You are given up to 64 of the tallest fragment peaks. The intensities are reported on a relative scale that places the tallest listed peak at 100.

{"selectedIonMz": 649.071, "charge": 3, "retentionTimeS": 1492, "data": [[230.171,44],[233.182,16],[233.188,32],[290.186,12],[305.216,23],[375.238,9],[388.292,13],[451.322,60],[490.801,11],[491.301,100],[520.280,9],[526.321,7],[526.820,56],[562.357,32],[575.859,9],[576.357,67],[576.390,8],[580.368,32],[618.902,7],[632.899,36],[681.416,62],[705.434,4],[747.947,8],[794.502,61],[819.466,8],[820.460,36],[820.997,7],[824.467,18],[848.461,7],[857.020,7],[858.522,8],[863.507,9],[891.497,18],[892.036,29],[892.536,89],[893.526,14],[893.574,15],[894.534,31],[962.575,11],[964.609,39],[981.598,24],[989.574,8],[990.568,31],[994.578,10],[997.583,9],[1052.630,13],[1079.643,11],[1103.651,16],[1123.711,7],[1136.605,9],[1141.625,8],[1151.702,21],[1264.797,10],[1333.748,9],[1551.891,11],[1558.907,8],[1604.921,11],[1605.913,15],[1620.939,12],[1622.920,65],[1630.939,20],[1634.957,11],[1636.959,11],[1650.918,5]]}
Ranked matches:
- (+304.21)-K(+304.21)EDAVLTEK(+304.21)	99%
PTMs: a TMTpro tag on the N-terminus, a TMTpro tag on K1 and a TMTpro tag on K9
Chemical formula: C68[13C]21H152N14[15N]6O26
Intensity explained: 48%
Backbone bonds with an ion: 7 of 8
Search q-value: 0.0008
Protein: Sulfhydryl oxidase 1 (Qsox1, Q8BND5)
Protein positions: 382-390
Order taken from the database: K1-E2
Peaks accounted for:
305.216  intact tag
451.322  y1
491.301  b3++
526.820  b4++
562.357  y2-H2O
576.357  b5++
580.368  y2
632.899  b6++
681.416  y3
747.947  b8++
794.502  y4
893.574  y5
964.609  y6
981.598  b3
1052.630  b4
1079.643  y7
1123.711  a5
1151.702  b5
1264.797  b6

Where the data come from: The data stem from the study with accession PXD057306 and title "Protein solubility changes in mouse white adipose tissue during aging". Source species: Mus musculus. Experimental condition: run type: fraction series; material: white adipose tissue; fraction: basic pH reverse phase fraction 26. Peptides were generated by digestion with trypsin. For these measurements the instrument was Q Exactive HF and fragmentation was done by HCD.